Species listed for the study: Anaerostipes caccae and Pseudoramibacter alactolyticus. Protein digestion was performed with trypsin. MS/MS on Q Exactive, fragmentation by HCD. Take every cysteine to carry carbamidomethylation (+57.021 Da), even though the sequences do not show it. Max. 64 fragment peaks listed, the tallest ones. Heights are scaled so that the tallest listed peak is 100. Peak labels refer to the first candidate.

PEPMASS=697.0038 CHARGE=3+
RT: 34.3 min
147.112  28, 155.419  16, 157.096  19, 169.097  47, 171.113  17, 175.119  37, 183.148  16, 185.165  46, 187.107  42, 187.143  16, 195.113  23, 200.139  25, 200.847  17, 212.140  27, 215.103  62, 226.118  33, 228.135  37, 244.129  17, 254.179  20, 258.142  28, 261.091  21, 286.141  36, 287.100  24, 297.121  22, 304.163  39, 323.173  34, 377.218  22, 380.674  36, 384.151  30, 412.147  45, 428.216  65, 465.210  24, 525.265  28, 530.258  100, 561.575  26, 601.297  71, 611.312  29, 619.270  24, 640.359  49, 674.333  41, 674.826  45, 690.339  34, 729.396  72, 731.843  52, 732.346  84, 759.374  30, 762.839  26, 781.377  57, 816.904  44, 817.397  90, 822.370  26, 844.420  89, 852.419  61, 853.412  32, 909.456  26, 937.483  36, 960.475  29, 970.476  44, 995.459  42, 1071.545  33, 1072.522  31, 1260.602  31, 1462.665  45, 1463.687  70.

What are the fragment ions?
530.26 [y4], 844.42 [y7], 732.35 [y12(2+)+i], 729.40 [y6], 601.30 [y5], 215.10 [b2], 852.42 [y15(2+)], 781.38 [y13(2+)], 731.84 [y12(2+)], 1462.67 [y12], 816.90 [y14(2+)], 187.11 [a2], 995.46 [y18(2+)], 674.33 [y11(2+)], 304.16 [y2], 175.12 [y1], 286.14 [int. AVD], 1071.55 [y9], 287.10 [int. DGN], 244.13 [a3]

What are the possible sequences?
1. VDGNAAVDFENIDKAPEER (confidence 99%)

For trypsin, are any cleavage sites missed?
The sequence shows 1: after K14.

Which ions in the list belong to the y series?
y1, y2, y4, y5, y6, y7, y9, y11, y12, y13, y14, y15 and y18.

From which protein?
Elongation factor Tu (tuf, B0MHF0, Anaerostipes caccae), residues 40 to 58.

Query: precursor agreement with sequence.
That is an error of +6.5 ppm, since the calculated m/z is 696.9993.